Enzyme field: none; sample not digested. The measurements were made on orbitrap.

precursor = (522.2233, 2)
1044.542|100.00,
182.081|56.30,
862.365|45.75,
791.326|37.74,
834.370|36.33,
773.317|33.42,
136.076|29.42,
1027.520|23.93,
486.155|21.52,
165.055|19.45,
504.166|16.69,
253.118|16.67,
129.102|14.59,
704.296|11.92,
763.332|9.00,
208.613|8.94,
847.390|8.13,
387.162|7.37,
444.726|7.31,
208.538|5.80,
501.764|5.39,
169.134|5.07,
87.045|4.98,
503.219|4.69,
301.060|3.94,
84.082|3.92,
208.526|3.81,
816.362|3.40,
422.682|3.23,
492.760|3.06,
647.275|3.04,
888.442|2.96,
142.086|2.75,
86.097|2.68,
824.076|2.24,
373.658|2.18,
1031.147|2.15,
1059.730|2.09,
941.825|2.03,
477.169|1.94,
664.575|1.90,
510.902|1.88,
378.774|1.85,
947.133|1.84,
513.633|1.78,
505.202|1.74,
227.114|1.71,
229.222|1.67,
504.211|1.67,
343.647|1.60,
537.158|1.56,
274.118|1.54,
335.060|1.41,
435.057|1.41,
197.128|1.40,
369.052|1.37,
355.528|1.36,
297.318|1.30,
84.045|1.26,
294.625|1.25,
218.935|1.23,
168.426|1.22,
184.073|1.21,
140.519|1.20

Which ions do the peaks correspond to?
182.081 = y1+, 253.118 = y2+, 503.219 = b5+, 647.275 = b7+, 704.296 = b8+, 791.326 = b9+, 862.365 = b10+, 227.114 = b2-NH3+, 343.647 = b8-H2O++, 773.317 = b9-H2O+, 387.162 = b9-H2O++, 422.682 = b10-H2O++, 763.332 = a9+, 834.370 = a10+, 136.076 = immonium Y

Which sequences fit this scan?
SRSGDSGGSAY, probability 99%